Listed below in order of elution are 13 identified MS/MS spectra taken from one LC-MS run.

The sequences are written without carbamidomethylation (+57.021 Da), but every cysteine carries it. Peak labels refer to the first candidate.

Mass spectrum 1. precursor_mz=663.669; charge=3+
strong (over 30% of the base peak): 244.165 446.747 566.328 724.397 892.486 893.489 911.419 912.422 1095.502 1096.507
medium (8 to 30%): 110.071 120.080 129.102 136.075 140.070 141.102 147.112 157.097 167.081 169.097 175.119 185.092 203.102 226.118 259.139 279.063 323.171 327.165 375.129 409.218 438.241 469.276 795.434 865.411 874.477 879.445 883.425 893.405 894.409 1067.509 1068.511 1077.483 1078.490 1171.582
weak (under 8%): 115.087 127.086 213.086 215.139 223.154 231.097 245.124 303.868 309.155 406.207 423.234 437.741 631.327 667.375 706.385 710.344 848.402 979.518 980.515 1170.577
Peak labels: 147.112: y1 | 244.165: y2 | 469.276: y4 | 566.328: y5 | 667.375: y6 | 724.397: y7 | 795.434: y8 | 892.486: y9 | 446.747: y9²⁺ | 979.518: y10 | 231.097: b2 | 710.344: b6 | 911.419: b9 | 1095.502: b11 | 129.102: y1-H2O | 706.385: y7-H2O | 874.477: y9-H2O | 437.741: y9-H2O²⁺ | 213.086: b2-H2O | 893.405: b9-H2O | 1077.483: b11-H2O | 912.422: b19-NH3²⁺ | 203.102: a2 | 883.425: a9 | 1067.509: a11 | 141.102: internal PA-CO | 157.097: internal SP-CO | 167.081: internal SP-H2O | 169.097: internal PA | 185.092: internal SP | 226.118: internal PQ | 323.171: internal PPQ | 327.165: internal PAGT | 438.241: y9-H2O²⁺+i | 893.489: y9+i | 894.409: b9-H2O+i | 980.515: y10+i | 1068.511: a11+i | 1078.490: b11-H2O+i | 1096.507: b11+i
Assignment: ETPRPEGGSPSPAGTPPQPK picked at isotope +2 - 99%
Chemical formula: C85H135N25O30
Protein's organism: Homo sapiens

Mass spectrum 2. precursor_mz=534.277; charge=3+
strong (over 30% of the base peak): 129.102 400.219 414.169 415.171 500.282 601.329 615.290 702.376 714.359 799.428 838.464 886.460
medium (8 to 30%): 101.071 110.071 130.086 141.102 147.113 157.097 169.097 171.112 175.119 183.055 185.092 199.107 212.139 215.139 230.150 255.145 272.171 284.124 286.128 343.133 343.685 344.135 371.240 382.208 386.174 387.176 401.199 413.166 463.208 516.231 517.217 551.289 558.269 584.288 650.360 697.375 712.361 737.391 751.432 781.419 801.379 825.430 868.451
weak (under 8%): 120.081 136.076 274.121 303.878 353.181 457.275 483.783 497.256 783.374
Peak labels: 175.119: y1 | 272.171: y2 | 371.240: y3 | 500.282: y4 | 601.329: y5 | 702.376: y6 | 799.428: y7 | 400.219: y7²⁺ | 886.460: y8 | 558.269: b5 | 615.290: b6 | 714.359: b7 | 401.199: b8²⁺ | 255.145: y2-NH3 | 781.419: y7-H2O | 868.451: y8-H2O | 212.139: b2-CH4SO | 551.289: b6-CH4SO | 650.360: b7-CH4SO | 737.391: b8-CH4SO | 783.374: b8-H2O | 382.208: internal PQGV | 101.071: immonium Q
Assignment: KM[Oxidation]GPQGVSPTTEVPR picked at isotope +1 - 95%; KMGP[Oxidation]QGVSPTTEVPR picked at isotope +1 - 5%
Localization is not certain.
Chemical formula: C67H114N20O23S
Protein's organism: Homo sapiens

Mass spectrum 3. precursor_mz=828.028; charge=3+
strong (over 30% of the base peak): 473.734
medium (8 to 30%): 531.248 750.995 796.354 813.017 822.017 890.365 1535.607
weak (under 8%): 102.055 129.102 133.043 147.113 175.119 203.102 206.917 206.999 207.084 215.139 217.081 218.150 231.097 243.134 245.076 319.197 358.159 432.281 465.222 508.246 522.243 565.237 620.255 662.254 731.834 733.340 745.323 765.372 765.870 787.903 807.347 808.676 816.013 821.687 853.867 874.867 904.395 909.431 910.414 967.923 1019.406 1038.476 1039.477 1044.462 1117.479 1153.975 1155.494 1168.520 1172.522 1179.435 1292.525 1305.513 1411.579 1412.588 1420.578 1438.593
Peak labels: 175.119: y1 | 620.255: y5 | 733.340: y6 | 473.734: y8²⁺ | 531.248: y9²⁺ | 731.834: y12²⁺ | 796.354: y13²⁺ | 853.867: y14²⁺ | 910.414: y15²⁺ | 967.923: y16²⁺ | 750.995: y18³⁺ | 231.097: b2 | 662.254: b5 | 890.365: b7 | 1019.406: b8 | 1179.435: b9 | 1292.525: b10 | 1420.578: b11 | 1535.607: b12 | 874.867: b14²⁺ | 1153.975: b19²⁺ | 465.222: y8-NH3²⁺ | 1044.462: y9-NH3 | 1172.522: y10-NH3 | 1117.479: y18-NH3²⁺ | 203.102: a2 | 821.687: precursor-H2O³⁺ | 822.017: precursor-NH3³⁺ | 217.081: internal DE-CO | 245.076: internal DE | 358.159: internal IDE | 102.055: immonium E | 133.043: immonium C(cam)
Assignment: TECRDIDECLQN[Deamidated]GRICNNGR picked at isotope +1 - 90%
Chemical formula: C94H157N35O38S3
Protein's organism: Homo sapiens

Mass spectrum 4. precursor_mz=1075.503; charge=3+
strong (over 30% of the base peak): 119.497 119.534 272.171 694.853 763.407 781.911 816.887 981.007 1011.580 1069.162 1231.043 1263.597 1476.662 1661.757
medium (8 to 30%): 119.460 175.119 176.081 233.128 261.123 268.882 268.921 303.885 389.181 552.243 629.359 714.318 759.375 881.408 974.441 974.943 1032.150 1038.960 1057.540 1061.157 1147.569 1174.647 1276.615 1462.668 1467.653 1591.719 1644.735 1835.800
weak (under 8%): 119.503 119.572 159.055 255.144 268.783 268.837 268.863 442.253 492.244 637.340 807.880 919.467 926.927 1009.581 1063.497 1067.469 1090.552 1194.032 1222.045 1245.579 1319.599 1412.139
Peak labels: 175.119: y1 | 272.171: y2 | 763.407: y7 | 1090.552: y10 | 1147.569: y11 | 1276.615: y12 | 1462.668: y14 | 1591.719: y15 | 1835.800: y17 | 1222.045: y23²⁺ | 1032.150: y30³⁺ | 442.253: b3 | 637.340: b13²⁺ | 694.853: b14²⁺ | 759.375: b15²⁺ | 816.887: b16²⁺ | 881.408: b17²⁺ | 974.441: b19²⁺ | 1038.960: b20²⁺ | 1067.469: b21²⁺ | 1231.043: b24²⁺ | 1412.139: b28²⁺ | 1476.662: b29²⁺ | 255.144: y2-NH3 | 807.880: b16-H2O²⁺ | 1467.653: b29-H2O²⁺ | 1069.162: precursor-H2O³⁺ | 492.244: internal PPPAE | 974.943: b19²⁺+i
Assignment: ERRPGGAGGPPIQDEDEGEEGPTEPPPAEPR picked at isotope +1 - 90%
Chemical formula: C134H207N41O52
Protein's organism: Homo sapiens

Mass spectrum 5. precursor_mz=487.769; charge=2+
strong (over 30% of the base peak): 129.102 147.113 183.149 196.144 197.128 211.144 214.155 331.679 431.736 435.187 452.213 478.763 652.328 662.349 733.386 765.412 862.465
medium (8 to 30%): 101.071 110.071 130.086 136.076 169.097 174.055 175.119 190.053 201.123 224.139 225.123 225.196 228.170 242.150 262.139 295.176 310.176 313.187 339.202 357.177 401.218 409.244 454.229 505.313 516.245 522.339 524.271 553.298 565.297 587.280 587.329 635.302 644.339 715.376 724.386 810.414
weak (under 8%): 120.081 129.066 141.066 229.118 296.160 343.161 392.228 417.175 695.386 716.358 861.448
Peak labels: 147.113: y1 | 262.139: y2 | 452.213: y3 | 565.297: y4 | 662.349: y5 | 331.679: y5²⁺ | 733.386: y6 | 242.150: b2 | 313.187: b3 | 129.102: y1-H2O | 130.086: y1-NH3 | 435.187: y3-NH3 | 644.339: y5-H2O | 715.376: y6-H2O | 716.358: y6-NH3 | 224.139: b2-H2O | 225.123: b2-NH3 | 295.176: b3-H2O | 296.160: b3-NH3 | 392.228: b4-H2O | 505.313: b5-H2O | 695.386: b6-H2O | 810.414: b7-H2O | 101.071: a1 | 214.155: a2 | 478.763: precursor-H2O²⁺ | 169.097: internal AP | 183.149: internal PI-CO | 211.144: internal PI | 401.218: internal PIW[Trp->Kynurenin] | 516.245: internal PIW[Trp->Kynurenin]D
Assignment: QLAPIW[Trp->Kynurenin]DK - 90%
Chemical formula: C45H71N11O13
Protein's organism: Homo sapiens

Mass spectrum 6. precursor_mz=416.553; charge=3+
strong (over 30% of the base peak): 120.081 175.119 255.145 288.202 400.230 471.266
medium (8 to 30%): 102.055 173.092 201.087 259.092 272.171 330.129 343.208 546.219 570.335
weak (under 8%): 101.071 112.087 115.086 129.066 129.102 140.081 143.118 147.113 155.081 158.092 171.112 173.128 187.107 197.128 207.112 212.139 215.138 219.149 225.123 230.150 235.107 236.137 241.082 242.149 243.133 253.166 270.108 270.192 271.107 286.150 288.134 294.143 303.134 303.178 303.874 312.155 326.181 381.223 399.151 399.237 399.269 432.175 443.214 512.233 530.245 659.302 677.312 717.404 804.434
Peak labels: 175.119: y1 | 272.171: y2 | 343.208: y3 | 400.230: y4 | 471.266: y5 | 236.137: y5²⁺ | 570.335: y6 | 717.404: y7 | 804.434: y8 | 201.087: b2 | 330.129: b3 | 443.214: b4 | 530.245: b5 | 677.312: b6 | 158.092: y1-NH3 | 255.145: y2-NH3 | 326.181: y3-NH3 | 512.233: b5-H2O | 659.302: b6-H2O | 173.092: a2 | 101.071: internal AG-CO | 129.066: internal AG | 143.118: internal VA-CO | 171.112: internal VA | 207.112: internal SF-CO | 215.138: internal EL-CO | 225.123: internal EL-H2O | 235.107: internal SF | 241.082: internal EE-H2O | 243.133: internal EL | 259.092: internal EE | 102.055: immonium E | 112.087: immonium R-NH3 | 120.081: immonium F
Assignment: AEELSFVAGAPR picked at isotope +1 - 99%
Chemical formula: C55H87N15O18
Protein's organism: Homo sapiens

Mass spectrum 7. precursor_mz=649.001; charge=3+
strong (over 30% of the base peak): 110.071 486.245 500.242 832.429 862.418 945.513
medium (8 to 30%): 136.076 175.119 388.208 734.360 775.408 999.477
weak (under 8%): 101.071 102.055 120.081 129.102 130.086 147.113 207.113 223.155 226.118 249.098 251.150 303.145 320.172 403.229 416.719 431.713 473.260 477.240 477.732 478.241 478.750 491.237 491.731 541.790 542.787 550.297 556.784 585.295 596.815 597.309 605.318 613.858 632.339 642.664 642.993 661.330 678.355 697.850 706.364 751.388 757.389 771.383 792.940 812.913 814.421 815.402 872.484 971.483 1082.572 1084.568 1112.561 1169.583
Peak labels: 175.119: y1 | 403.229: y3 | 550.297: y4 | 678.355: y5 | 775.408: y6 | 388.208: y6²⁺ | 832.429: y7 | 416.719: y7²⁺ | 945.513: y8 | 473.260: y8²⁺ | 1082.572: y9 | 541.790: y9²⁺ | 812.913: y13²⁺ | 320.172: b2 | 605.318: b4 | 734.360: b5 | 862.418: b6 | 431.713: b6²⁺ | 999.477: b7 | 500.242: b7²⁺ | 1112.561: b8 | 556.784: b8²⁺ | 1169.583: b9 | 585.295: b9²⁺ | 697.850: b11²⁺ | 771.383: b12²⁺ | 661.330: y5-NH3 | 814.421: y7-H2O | 815.402: y7-NH3 | 596.815: y10-H2O²⁺ | 597.309: y10-NH3²⁺ | 303.145: b2-NH3 | 491.237: b7-H2O²⁺ | 491.731: b7-NH3²⁺ | 706.364: a5 | 971.483: a7 | 1084.568: a8 | 642.664: precursor-H2O³⁺ | 642.993: precursor-NH3³⁺ | 223.155: internal HL-CO | 226.118: internal PQ | 251.150: internal HL | 101.071: immonium Q | 102.055: immonium E | 110.071: immonium H | 120.081: immonium F | 136.076: immonium Y
Assignment: YRWVEQHLGPQFVER picked at isotope +1 - 99%
Chemical formula: C90H130N26O23
Protein's organism: Homo sapiens

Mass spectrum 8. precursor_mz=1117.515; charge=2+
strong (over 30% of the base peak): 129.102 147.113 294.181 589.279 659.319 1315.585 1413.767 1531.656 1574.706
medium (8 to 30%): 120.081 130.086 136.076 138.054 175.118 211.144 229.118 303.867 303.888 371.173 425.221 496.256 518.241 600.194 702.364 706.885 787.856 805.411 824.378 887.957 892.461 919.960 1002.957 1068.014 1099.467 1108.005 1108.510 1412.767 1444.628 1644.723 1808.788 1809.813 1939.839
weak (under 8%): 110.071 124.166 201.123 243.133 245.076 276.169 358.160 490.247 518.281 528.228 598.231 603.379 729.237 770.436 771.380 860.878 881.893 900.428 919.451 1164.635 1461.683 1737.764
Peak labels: 147.113: y1 | 294.181: y2 | 425.221: y3 | 496.256: y4 | 659.319: y5 | 1461.683: y13 | 824.378: y14²⁺ | 881.893: y15²⁺ | 1002.957: y17²⁺ | 229.118: b2 | 1574.706: b14 | 787.856: b14²⁺ | 1737.764: b15 | 1808.788: b16 | 1939.839: b17 | 129.102: y1-H2O | 130.086: y1-NH3 | 276.169: y2-H2O | 860.878: b15-NH3²⁺ | 201.123: a2 | 1108.005: precursor-H2O²⁺ | 243.133: internal EL | 245.076: internal ED | 358.160: internal LED | 120.081: immonium F | 136.076: immonium Y | 1108.510: precursor-H2O²⁺+i
Assignment: VELEDWNGRTSTADYAMFK picked at isotope +1 - 99%
Chemical formula: C98H145N25O33S
Protein's organism: Homo sapiens

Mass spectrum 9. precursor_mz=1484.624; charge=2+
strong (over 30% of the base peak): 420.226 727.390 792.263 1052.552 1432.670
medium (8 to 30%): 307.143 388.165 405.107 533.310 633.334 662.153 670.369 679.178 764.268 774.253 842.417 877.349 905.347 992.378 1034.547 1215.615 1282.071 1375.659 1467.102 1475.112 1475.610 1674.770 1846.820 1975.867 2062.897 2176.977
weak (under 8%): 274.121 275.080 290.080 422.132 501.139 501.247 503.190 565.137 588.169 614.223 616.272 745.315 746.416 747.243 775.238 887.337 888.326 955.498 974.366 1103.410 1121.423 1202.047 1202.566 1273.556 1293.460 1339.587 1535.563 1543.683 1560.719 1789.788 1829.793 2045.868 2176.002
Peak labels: 307.143: y2 | 420.226: y3 | 533.310: y4 | 670.369: y5 | 727.390: y6 | 842.417: y7 | 955.498: y8 | 1052.552: y9 | 1215.615: y10 | 1375.659: y11 | 1432.670: y12 | 1560.719: y13 | 1674.770: y14 | 1789.788: y15 | 1846.820: y16 | 1975.867: y17 | 2062.897: y18 | 1202.047: y22²⁺ | 1282.071: y23²⁺ | 1339.587: y24²⁺ | 290.080: b2 | 405.107: b3 | 565.137: b4 | 679.178: b6 | 792.263: b7 | 905.347: b8 | 992.378: b9 | 1121.423: b10 | 1293.460: b12 | 1535.563: b14 | 1034.547: y9-H2O | 1829.793: y16-NH3 | 2045.868: y18-NH3 | 1273.556: y23-NH3²⁺ | 774.253: b7-H2O | 887.337: b8-H2O | 974.366: b9-H2O | 1103.410: b10-H2O | 764.268: a7 | 877.349: a8 | 1475.112: precursor-H2O²⁺ | 1475.610: precursor-NH3²⁺ | 274.121: internal LC | 275.080: internal CGG | 388.165: internal CGGL | 633.334: internal PLDGHI
Assignment: CEDCGGLLSEGDNQGCYPLDGHILCK picked at isotope +1 - 99%
Chemical formula: C120H187N35O45S4
Protein's organism: Homo sapiens

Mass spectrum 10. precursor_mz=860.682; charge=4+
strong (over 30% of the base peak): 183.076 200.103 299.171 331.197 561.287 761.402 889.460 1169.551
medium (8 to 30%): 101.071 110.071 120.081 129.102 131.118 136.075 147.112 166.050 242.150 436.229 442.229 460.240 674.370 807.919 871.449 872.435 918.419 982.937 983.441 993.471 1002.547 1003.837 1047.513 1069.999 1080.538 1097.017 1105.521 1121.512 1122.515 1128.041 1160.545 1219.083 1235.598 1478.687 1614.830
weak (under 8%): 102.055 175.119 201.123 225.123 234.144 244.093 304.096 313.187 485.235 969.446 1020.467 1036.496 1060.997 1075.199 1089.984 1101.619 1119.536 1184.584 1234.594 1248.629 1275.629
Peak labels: 147.112: y1 | 234.144: y2 | 331.197: y3 | 460.240: y4 | 561.287: y5 | 674.370: y6 | 761.402: y7 | 889.460: y8 | 1002.547: y9 | 1101.619: y10 | 1614.830: y15 | 807.919: y15²⁺ | 1128.041: y21²⁺ | 1184.584: y22²⁺ | 1248.629: y23²⁺ | 1003.837: y28³⁺ | 1047.513: y29³⁺ | 1080.538: y30³⁺ | 200.103: b2 | 299.171: b3 | 1105.521: b21²⁺ | 1169.551: b22²⁺ | 1219.083: b23²⁺ | 1275.629: b24²⁺ | 129.102: y1-H2O | 313.187: y3-H2O | 442.229: y4-H2O | 871.449: y8-H2O | 872.435: y8-NH3 | 436.229: y8-H2O²⁺ | 1119.536: y21-NH3²⁺ | 183.076: b2-NH3 | 1097.017: b21-NH3²⁺ | 1160.545: b22-H2O²⁺ | 201.123: internal LS | 242.150: internal LQ | 304.096: internal MGD | 101.071: immonium Q | 102.055: immonium E | 110.071: immonium H
Assignment: AQVMGDILDKLSEETGHPNSSQVLQSITEPSK picked at isotope +1 - 99%
Chemical formula: C145H240N40O54S
Protein's organism: Homo sapiens

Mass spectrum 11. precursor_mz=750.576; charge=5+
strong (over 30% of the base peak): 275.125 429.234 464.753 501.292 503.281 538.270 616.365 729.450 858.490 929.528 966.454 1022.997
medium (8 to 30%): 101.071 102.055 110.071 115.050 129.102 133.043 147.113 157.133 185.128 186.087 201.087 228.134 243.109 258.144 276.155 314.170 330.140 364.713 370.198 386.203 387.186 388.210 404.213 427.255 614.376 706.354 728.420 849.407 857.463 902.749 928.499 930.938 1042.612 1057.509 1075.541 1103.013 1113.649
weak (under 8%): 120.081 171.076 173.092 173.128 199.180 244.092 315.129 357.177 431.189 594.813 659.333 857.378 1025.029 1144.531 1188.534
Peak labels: 147.113: y1 | 276.155: y2 | 404.213: y3 | 503.281: y4 | 616.365: y5 | 729.450: y6 | 858.490: y7 | 929.528: y8 | 1042.612: y9 | 1113.649: y10 | 275.125: b2 | 388.210: b3 | 501.292: b4 | 614.376: b5 | 728.420: b6 | 364.713: b6²⁺ | 857.463: b7 | 429.234: b7²⁺ | 928.499: b8 | 464.753: b8²⁺ | 1075.541: b9 | 538.270: b9²⁺ | 594.813: b10²⁺ | 659.333: b11²⁺ | 849.407: b15²⁺ | 930.938: b16²⁺ | 966.454: b17²⁺ | 1022.997: b18²⁺ | 1103.013: b19²⁺ | 902.749: b25³⁺ | 129.102: y1-H2O | 258.144: y2-H2O | 386.203: y3-H2O | 387.186: y3-NH3 | 370.198: b3-H2O | 1144.531: b20-H2O²⁺ | 1188.534: b21-NH3²⁺ | 115.050: internal GG | 157.133: internal AL-CO | 173.092: internal EA-CO | 185.128: internal AL | 186.087: internal GQ | 201.087: internal EA | 228.134: internal IN | 243.109: internal GGQ | 244.092: internal NE | 314.170: internal LAE | 315.129: internal NEA | 330.140: internal SGGQ | 357.177: internal INE | 427.255: internal LAEL | 101.071: immonium Q | 102.055: immonium E | 110.071: immonium H | 133.043: immonium C(cam)
Assignment: HHLIINEAM[Oxidation]LEDAGHYALCTSGGQALAELIVQEK picked at isotope +1 - 99%
Chemical formula: C162H259N45O53S2
Protein's organism: Homo sapiens

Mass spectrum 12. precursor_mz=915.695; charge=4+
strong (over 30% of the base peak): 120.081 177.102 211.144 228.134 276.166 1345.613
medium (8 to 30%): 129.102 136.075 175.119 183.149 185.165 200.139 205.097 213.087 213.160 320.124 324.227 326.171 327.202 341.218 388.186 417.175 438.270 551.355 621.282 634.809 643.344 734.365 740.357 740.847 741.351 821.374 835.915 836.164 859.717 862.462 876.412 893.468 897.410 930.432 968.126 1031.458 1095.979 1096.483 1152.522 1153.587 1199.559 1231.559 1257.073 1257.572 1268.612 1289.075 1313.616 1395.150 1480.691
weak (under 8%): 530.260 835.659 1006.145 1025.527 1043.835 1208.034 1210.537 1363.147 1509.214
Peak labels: 175.119: y1 | 276.166: y2 | 621.282: y5 | 734.365: y6 | 862.462: y7 | 1025.527: y8 | 1153.587: y9 | 1268.612: y10 | 634.809: y10²⁺ | 1480.691: y12 | 740.847: y12²⁺ | 876.412: y14²⁺ | 1031.458: y16²⁺ | 1095.979: y17²⁺ | 1152.522: y18²⁺ | 1231.559: y20²⁺ | 821.374: y20³⁺ | 1289.075: y21²⁺ | 859.717: y21³⁺ | 1345.613: y22²⁺ | 897.410: y22³⁺ | 1395.150: y23²⁺ | 930.432: y23³⁺ | 968.126: y24³⁺ | 1006.145: y25³⁺ | 1043.835: y26³⁺ | 835.659: y28⁴⁺ | 205.097: b2 | 320.124: b3 | 417.175: b4 | 530.260: b5 | 643.344: b6 | 1199.559: y20-CH4SO²⁺ | 1257.073: y21-CH4SO²⁺ | 1313.616: y22-CH4SO²⁺ | 1363.147: y23-CH4SO²⁺ | 740.357: b7-NH3 | 177.102: a2 | 183.149: internal PL-CO | 185.165: internal LV-CO | 200.139: internal LN-CO | 211.144: internal PL | 213.087: internal DP | 213.160: internal LV | 228.134: internal LN | 324.227: internal PLL | 326.171: internal DPL | 327.202: internal NLV | 341.218: internal LLN | 438.270: internal PLLN | 551.355: internal PLLNL | 120.081: immonium F | 136.075: immonium Y | 741.351: y12²⁺+i | 835.915: y28⁴⁺+i | 836.164: y28⁴⁺+2i | 1096.483: y17²⁺+i | 1257.572: y21-CH4SO²⁺+i
Assignment: GFDPLLNLVLDGTIEYM[Oxidation]RDPDDQYKLTEDTR picked at isotope +1 - 95%
Chemical formula: C160H248N40O56S
Protein's organism: Homo sapiens

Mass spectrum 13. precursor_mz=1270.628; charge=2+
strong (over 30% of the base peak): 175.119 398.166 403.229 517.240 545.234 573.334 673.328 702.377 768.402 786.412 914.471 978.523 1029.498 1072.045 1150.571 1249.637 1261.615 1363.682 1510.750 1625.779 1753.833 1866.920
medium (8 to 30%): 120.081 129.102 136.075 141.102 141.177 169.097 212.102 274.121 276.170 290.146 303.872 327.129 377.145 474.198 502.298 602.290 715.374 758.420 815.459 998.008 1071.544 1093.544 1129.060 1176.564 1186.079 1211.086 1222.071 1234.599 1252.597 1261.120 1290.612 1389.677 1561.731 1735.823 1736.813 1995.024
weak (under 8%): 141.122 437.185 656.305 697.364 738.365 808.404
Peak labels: 175.119: y1 | 290.146: y2 | 403.229: y3 | 502.298: y4 | 573.334: y5 | 702.377: y6 | 815.459: y7 | 978.523: y8 | 1093.544: y9 | 1150.571: y10 | 1249.637: y11 | 1363.682: y12 | 1510.750: y13 | 1625.779: y14 | 1753.833: y15 | 1866.920: y16 | 1995.024: y17 | 998.008: y17²⁺ | 1071.544: y18²⁺ | 1129.060: y19²⁺ | 1186.079: y20²⁺ | 1234.599: y21²⁺ | 169.097: b2 | 398.166: b4 | 545.234: b5 | 673.328: b6 | 786.412: b7 | 914.471: b8 | 1029.498: b9 | 1176.564: b10 | 1290.612: b11 | 1389.677: b12 | 1561.731: b14 | 1735.823: y15-H2O | 1736.813: y15-NH3 | 656.305: b6-NH3 | 768.402: b7-H2O | 141.102: a2 | 517.240: a5 | 758.420: a7 | 1261.120: precursor-H2O²⁺ | 1261.615: precursor-NH3²⁺ | 212.102: internal PN | 276.170: internal FK | 327.129: internal PND | 377.145: internal NDF | 474.198: internal PNDF | 602.290: internal PNDFK | 715.374: internal PNDFKL | 120.081: immonium F | 136.075: immonium Y | 1072.045: y18²⁺+i
Assignment: APNDFKLQDFNVGDYIEAVLDR picked at isotope +1 - 99%
Chemical formula: C114H171N29O37
Protein's organism: Homo sapiens

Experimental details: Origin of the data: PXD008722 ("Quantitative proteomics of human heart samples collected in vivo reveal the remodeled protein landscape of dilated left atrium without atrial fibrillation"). Sample source (organism): Homo sapiens. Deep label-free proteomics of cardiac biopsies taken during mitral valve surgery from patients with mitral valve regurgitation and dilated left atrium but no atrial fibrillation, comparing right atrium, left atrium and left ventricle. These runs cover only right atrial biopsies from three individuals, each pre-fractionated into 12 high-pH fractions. Conditions of this sample: material: right atrium biopsy; clinical group: mitral valve regurgitation; fraction: 4. enzyme=trypsin. Note that the data were acquired on Q Exactive with HCD fragmentation.